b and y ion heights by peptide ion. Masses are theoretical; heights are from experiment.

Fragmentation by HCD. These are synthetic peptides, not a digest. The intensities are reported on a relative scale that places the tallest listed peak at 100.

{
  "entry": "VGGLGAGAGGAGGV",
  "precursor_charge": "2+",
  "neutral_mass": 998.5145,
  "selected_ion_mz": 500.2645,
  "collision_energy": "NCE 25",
  "mz_values": [118.0863, 157.0972, 175.1077, 214.1186, 232.1292, 303.1663, 327.2027, 360.1878, 384.2242, 417.2092, 455.2613, 488.2463, 512.2827, 545.2678, 583.3198, 616.3049, 640.3413, 673.3264, 697.3628, 768.3999, 786.4105, 825.4213, 882.4428],
  "intensity_values": [100, 15, 85, 31, 58, 13, 16, 16, 5, 67, 28, 13, 5, 48, 27, 8, 11, 28, 24, 30, 17, 26, 59],
  "label": ["y_1", "b_2", "y_2", "b_3", "y_3", "y_4", "b_4", "y_5", "b_5", "y_6", "b_6", "y_7", "b_7", "y_8", "b_8", "y_9", "b_9", "y_10", "b_10", "b_11", "y_11", "b_12", "b_13"]
}

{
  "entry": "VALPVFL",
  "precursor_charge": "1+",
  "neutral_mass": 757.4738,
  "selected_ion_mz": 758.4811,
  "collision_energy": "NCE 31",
  "mz_values": [171.1128, 279.1703, 284.1969, 378.2387, 381.2496, 475.2915, 480.3181, 588.3755, 627.3865],
  "intensity_values": [20, 90, 14, 6, 20, 100, 8, 15, 6],
  "label": ["b_2", "y_2", "b_3", "y_3", "b_4", "y_4", "b_5", "y_5", "b_6"]
}

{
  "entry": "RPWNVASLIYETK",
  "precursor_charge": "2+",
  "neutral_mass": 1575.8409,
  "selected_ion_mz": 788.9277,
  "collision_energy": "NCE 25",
  "mz_values": [248.1605, 540.2664, 924.5037, 1037.5891, 1329.6949],
  "intensity_values": [100, 67, 33, 67, 67],
  "label": ["y_2", "y_4", "y_8", "b_9", "b_11"]
}

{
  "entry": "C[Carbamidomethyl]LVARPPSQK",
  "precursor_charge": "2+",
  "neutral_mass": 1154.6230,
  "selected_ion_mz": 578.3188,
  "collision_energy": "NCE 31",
  "mz_values": [147.1128, 274.1220, 349.1943, 373.1904, 441.7614, 444.2275, 459.2562, 498.3035, 556.3090, 600.3286, 712.4100, 783.4471, 881.4662, 882.5156, 995.5997, 1009.5248],
  "intensity_values": [11, 47, 2, 16, 6, 1, 3, 5, 23, 21, 13, 58, 8, 100, 9, 9],
  "label": ["y_1", "b_2", "b_6(2+)", "b_3", "y_8(2+)", "b_4", "y_4", "y_9(2+)", "y_5", "b_5", "y_6", "y_7", "b_8", "y_8", "y_9", "b_9"]
}

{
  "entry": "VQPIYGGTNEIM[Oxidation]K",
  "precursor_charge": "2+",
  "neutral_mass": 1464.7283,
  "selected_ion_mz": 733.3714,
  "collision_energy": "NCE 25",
  "mz_values": [228.1343, 294.1482, 325.1870, 438.2711, 514.7395, 601.3344, 619.8079, 683.8372, 808.3869, 865.4084, 1028.4717, 1141.5558, 1238.6085],
  "intensity_values": [31, 2, 2, 3, 1, 2, 100, 1, 3, 11, 22, 2, 46],
  "label": ["b_2", "y_2", "b_3", "b_4", "y_9(2+)", "b_5", "y_11(2+)", "y_12(2+)", "y_7", "y_8", "y_9", "y_10", "y_11"]
}

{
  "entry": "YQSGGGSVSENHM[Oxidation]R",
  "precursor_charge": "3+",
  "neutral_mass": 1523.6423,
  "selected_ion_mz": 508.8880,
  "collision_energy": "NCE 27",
  "mz_values": [175.1190, 292.1292, 322.1544, 379.1612, 395.1690, 444.7032, 459.2133, 488.2193, 516.7300, 545.2407, 573.2562, 573.7515, 617.2675, 681.2968, 702.2988, 789.3308, 888.3992],
  "intensity_values": [1, 23, 2, 2, 2, 2, 2, 2, 4, 7, 3, 16, 100, 5, 2, 9, 2],
  "label": ["y_1", "b_2", "y_2", "b_3", "y_6(2+)", "y_7(2+)", "y_3", "y_8(2+)", "y_9(2+)", "y_10(2+)", "y_4", "y_11(2+)", "y_12(2+)", "y_13(2+)", "y_5", "y_6", "y_7"]
}

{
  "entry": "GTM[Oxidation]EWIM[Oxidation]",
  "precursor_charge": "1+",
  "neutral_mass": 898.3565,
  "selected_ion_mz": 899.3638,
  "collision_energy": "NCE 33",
  "mz_values": [159.0764, 166.0532, 279.1373, 306.1118, 435.1544, 465.2166, 594.2592, 621.2337, 734.3178],
  "intensity_values": [4, 59, 87, 48, 100, 34, 3, 75, 19],
  "label": ["b_2", "y_1", "y_2", "b_3", "b_4", "y_3", "y_4", "b_5", "b_6"]
}

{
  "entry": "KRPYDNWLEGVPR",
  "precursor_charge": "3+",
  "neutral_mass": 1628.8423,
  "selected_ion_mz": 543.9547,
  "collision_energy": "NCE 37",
  "mz_values": [175.1190, 272.1717, 285.2033, 330.6768, 371.2401, 387.6983, 428.2616, 480.7379, 545.3195, 557.3042, 660.3464, 670.3882, 774.3893, 856.4676, 960.4686],
  "intensity_values": [14, 25, 6, 1, 5, 2, 63, 5, 3, 100, 13, 43, 22, 3, 10],
  "label": ["y_1", "y_2", "b_2", "b_5(2+)", "y_3", "b_6(2+)", "y_4", "b_7(2+)", "b_4", "y_5", "b_5", "y_6", "b_6", "y_7", "b_7"]
}

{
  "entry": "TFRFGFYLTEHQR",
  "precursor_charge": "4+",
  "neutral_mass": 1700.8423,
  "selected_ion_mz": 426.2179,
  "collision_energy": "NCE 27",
  "mz_values": [175.1190, 203.1159, 220.6219, 285.1432, 303.1775, 316.1629, 335.6670, 392.2090, 405.2245, 440.2365, 473.7407, 485.2494, 534.2722, 547.2749, 569.2791, 575.7856, 609.3143, 670.3267, 756.3828, 783.4108, 919.4461, 946.4741],
  "intensity_values": [17, 8, 15, 4, 21, 4, 47, 56, 8, 44, 45, 50, 98, 9, 39, 4, 22, 100, 24, 23, 5, 5],
  "label": ["y_1", "b_3(2+)", "y_3(2+)", "y_4(2+)", "y_2", "y_7(3+)", "y_5(2+)", "y_6(2+)", "b_3", "y_3", "y_7(2+)", "y_11(3+)", "y_12(3+)", "y_8(2+)", "y_4", "y_9(2+)", "b_5", "y_5", "b_6", "y_6", "b_7", "y_7"]
}

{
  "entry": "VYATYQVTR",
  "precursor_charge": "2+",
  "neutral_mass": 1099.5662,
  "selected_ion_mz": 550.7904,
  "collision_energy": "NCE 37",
  "mz_values": [175.1190, 263.1390, 276.1666, 333.6821, 334.1761, 375.2350, 503.2936, 666.3569, 767.4046, 838.4418, 1001.5051],
  "intensity_values": [21, 49, 10, 2, 7, 13, 20, 27, 41, 100, 19],
  "label": ["y_1", "b_2", "y_2", "y_5(2+)", "b_3", "y_3", "y_4", "y_5", "y_6", "y_7", "y_8"]
}

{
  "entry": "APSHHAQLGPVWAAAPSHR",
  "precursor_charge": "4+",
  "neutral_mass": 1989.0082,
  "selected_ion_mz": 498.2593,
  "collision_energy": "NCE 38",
  "mz_values": [169.0972, 175.1190, 248.6350, 284.1535, 312.1779, 365.1750, 393.1881, 399.2099, 421.7170, 450.2278, 496.2627, 497.7645, 498.7541, 530.2470, 548.2883, 567.2997, 601.2841, 638.3369, 640.3309, 641.3280, 676.8466, 709.3740, 729.3427, 842.4268, 895.4533, 899.4482, 1095.5695],
  "intensity_values": [4, 28, 32, 5, 7, 9, 3, 23, 4, 37, 100, 23, 34, 7, 32, 30, 6, 43, 1, 13, 7, 24, 11, 11, 7, 28, 11],
  "label": ["b_2", "y_1", "y_4(2+)", "y_5(2+)", "y_2", "b_7(2+)", "b_4", "y_3", "b_8(2+)", "b_9(2+)", "y_4", "y_9(2+)", "b_10(2+)", "b_5", "b_11(2+)", "y_5", "b_6", "y_6", "y_18(3+)", "b_12(2+)", "b_13(2+)", "y_7", "b_7", "b_8", "y_8", "b_9", "b_11"]
}

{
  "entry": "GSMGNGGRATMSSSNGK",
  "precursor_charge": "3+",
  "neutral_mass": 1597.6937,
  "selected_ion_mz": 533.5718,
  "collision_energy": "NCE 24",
  "mz_values": [145.0608, 333.1227, 406.1844, 492.2412, 548.2642, 576.7750, 579.2733, 633.7964, 662.3071, 710.3138, 727.8274, 811.3615],
  "intensity_values": [7, 5, 7, 2, 5, 23, 9, 27, 100, 7, 36, 2],
  "label": ["b_2", "b_4", "y_8(2+)", "y_5", "y_11(2+)", "y_12(2+)", "y_6", "y_13(2+)", "y_14(2+)", "y_7", "y_15(2+)", "y_8"]
}

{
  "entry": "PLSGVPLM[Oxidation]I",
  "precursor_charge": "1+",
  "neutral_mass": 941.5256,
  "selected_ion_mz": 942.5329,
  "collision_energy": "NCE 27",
  "mz_values": [211.1441, 279.1373, 298.1761, 355.1976, 392.2214, 454.2660, 489.2741, 551.3188, 588.3425, 664.4028, 732.3961, 811.4382],
  "intensity_values": [6, 17, 3, 9, 3, 21, 100, 3, 2, 4, 2, 5],
  "label": ["b_2", "y_2", "b_3", "b_4", "y_3", "b_5", "y_4", "b_6", "y_5", "b_7", "y_7", "b_8"]
}